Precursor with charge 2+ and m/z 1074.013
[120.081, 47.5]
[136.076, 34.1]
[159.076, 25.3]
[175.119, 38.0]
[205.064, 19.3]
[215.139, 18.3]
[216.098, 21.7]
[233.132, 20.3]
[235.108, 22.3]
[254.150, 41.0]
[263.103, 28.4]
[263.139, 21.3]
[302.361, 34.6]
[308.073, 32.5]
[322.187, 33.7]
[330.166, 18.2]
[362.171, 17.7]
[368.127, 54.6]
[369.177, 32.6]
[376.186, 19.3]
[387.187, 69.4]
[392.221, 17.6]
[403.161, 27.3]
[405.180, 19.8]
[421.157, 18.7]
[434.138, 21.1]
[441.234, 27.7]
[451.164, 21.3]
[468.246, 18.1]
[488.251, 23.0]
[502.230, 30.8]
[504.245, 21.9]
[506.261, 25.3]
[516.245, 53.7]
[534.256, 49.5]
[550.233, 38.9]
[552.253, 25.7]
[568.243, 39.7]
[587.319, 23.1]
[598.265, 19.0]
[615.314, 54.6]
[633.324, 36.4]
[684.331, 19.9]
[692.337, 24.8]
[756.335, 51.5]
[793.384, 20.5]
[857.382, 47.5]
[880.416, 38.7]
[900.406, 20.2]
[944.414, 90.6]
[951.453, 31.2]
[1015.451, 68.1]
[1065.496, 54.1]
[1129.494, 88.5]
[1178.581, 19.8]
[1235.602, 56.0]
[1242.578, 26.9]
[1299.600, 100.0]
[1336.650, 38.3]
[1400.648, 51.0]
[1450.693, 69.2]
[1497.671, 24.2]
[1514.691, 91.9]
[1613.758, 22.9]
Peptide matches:
#1 GTLDFVNTGLNASTGTM[Oxidation]EFR (almost certain)
Mods: oxidation on M17 | Theoretical neutral mass: 2146.0001 Da | Backbone bonds with an ion: 15 of 19 | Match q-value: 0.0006 | Order taken from the database: G1-T2, L3-D4, G15-T16, M17-E18
Peak annotations:
[120.081, 47.5] imm. F
[136.076, 34.1] ?
[159.076, 25.3] b2
[175.119, 38.0] y1
[205.064, 19.3] ?
[215.139, 18.3] internal-TL
[216.098, 21.7] internal-NT
[233.132, 20.3] ?
[235.108, 22.3] internal-DF-CO
[254.150, 41.0] b3-H2O
[263.103, 28.4] internal-DF
[263.139, 21.3] ?
[302.361, 34.6] ?
[308.073, 32.5] ?
[322.187, 33.7] y2
[330.166, 18.2] internal-TLD
[362.171, 17.7] internal-DFV
[368.127, 54.6] ?
[369.177, 32.6] b4-H2O
[376.186, 19.3] internal-LDF
[387.187, 69.4] b4
[392.221, 17.6] ?
[403.161, 27.3] ?
[405.180, 19.8] ?
[421.157, 18.7] ?
[434.138, 21.1] ?
[441.234, 27.7] ?
[451.164, 21.3] ?
[468.246, 18.1] ?
[488.251, 23.0] ?
[502.230, 30.8] ?
[504.245, 21.9] ?
[506.261, 25.3] a5
[516.245, 53.7] b5-H2O
[534.256, 49.5] b5
[550.233, 38.9] ?
[552.253, 25.7] ?
[568.243, 39.7] ?
[587.319, 23.1] ?
[598.265, 19.0] y4
[615.314, 54.6] b6-H2O
[633.324, 36.4] b6
[684.331, 19.9] ?
[692.337, 24.8] y6-CH4SO
[756.335, 51.5] y6
[793.384, 20.5] y7-CH4SO
[857.382, 47.5] y7
[880.416, 38.7] y8-CH4SO
[900.406, 20.2] ?
[944.414, 90.6] y8
[951.453, 31.2] y9-CH4SO
[1015.451, 68.1] y9
[1065.496, 54.1] precursor-NH3^2
[1129.494, 88.5] y10
[1178.581, 19.8] y11-CH4SO
[1235.602, 56.0] y12-CH4SO
[1242.578, 26.9] y11
[1299.600, 100.0] y12
[1336.650, 38.3] y13-CH4SO
[1400.648, 51.0] y13
[1450.693, 69.2] y14-CH4SO
[1497.671, 24.2] y14-NH3
[1514.691, 91.9] y14
[1613.758, 22.9] y15

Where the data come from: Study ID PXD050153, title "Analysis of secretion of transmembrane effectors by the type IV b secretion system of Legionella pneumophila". The sample under study is from Legionella pneumophila. For digestion, trypsin was used. Fragmentation was carried out by HCD, with Q Exactive as the instrument.